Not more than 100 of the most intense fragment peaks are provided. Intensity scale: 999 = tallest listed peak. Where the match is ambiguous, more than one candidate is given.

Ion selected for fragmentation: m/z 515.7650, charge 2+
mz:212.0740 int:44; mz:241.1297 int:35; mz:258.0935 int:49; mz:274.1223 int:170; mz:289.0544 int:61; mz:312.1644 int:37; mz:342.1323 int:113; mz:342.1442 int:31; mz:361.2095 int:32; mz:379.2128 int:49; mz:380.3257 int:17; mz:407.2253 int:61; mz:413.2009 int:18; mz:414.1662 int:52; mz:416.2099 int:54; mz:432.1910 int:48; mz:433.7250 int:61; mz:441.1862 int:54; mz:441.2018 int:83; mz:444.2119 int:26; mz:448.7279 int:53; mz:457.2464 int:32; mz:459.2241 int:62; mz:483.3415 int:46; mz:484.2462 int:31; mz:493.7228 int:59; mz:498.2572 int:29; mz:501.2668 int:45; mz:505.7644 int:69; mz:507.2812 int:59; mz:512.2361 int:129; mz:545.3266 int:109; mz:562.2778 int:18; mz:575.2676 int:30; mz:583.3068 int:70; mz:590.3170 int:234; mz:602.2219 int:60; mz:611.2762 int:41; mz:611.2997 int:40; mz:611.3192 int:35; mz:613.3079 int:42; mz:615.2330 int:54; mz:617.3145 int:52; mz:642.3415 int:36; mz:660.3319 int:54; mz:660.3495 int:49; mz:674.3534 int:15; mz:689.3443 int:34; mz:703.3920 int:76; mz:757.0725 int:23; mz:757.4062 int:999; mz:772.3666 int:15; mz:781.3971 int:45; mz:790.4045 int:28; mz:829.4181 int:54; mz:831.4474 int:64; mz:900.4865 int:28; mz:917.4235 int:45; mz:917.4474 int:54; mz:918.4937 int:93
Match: IC(+57.02)PDEVAVK [almost certain, 99%]
Mods: carbamidomethylation on C2 | Formula: C44H75N11O15S | Calculated monoisotopic mass: 1029.5165 Da | Error: -1.0 ppm | Matched intensity: 42% | Cleavages seen: 5 of 8 | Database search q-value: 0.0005 | From protein: Calcium-transporting ATPase 2 (PMC1, P38929) | Residues: 1119-1127 | Protein's organism: Saccharomyces cerevisiae | Precursor neutral mass: 1029.515 Da
Annotation: y5 545.3266 | y6 660.3495 | y7 757.4062 | y7++ 379.2128 | y8 917.4474 | y8++ 459.2241 | b2 274.1223 | b5 615.2330 | y6-H2O 642.3415 | internal-PDEVA 512.2361 | internal-PDEVAV 611.2997

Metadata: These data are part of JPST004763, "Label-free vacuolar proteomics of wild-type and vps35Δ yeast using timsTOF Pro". Species of origin: Saccharomyces cerevisiae. Conditions of this sample: strain: BY4741; material: isolated vacuoles; genotype: wild type; time: stationary phase. For digestion, trypsin was used. For these measurements the instrument was timsTOF Pro.